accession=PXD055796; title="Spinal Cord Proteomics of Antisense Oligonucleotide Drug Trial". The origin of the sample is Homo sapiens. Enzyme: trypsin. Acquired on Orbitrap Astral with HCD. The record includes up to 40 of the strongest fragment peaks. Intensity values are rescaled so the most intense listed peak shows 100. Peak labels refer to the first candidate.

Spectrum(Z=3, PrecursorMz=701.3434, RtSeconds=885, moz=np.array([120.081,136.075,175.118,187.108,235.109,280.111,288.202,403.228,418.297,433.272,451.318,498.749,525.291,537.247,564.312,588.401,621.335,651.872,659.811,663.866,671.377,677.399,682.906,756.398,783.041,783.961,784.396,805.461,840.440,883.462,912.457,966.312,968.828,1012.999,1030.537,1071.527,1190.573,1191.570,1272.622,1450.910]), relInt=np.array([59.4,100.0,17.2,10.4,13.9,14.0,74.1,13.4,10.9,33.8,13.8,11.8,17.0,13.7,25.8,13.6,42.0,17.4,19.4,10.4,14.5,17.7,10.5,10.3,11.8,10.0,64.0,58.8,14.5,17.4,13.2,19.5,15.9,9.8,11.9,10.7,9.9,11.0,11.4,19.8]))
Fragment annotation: 175.12 -> y1, 288.20 -> y2, 403.23 -> y3, 883.46 -> y7, 1030.54 -> y8, 1190.57 -> y9, 659.81 -> y10++, 433.27 -> b1, 564.31 -> b2, 621.34 -> b3, 784.40 -> b4, 912.46 -> b5, 756.40 -> a4, 187.11 -> int VS, 235.11 -> int SF, 120.08 -> immonium F, 136.08 -> immonium Y, 1191.57 -> y9 iso1
Candidate: (tmtpro)-QMGYQC(cam)FVSFFDLR, 99%
Modifications: a TMTpro tag on the N-terminus and carbamidomethylation on C6
Precursor error: -0.1 ppm
Cleavages seen: 10 of 13
Residues whose order the peaks leave open: V8-F11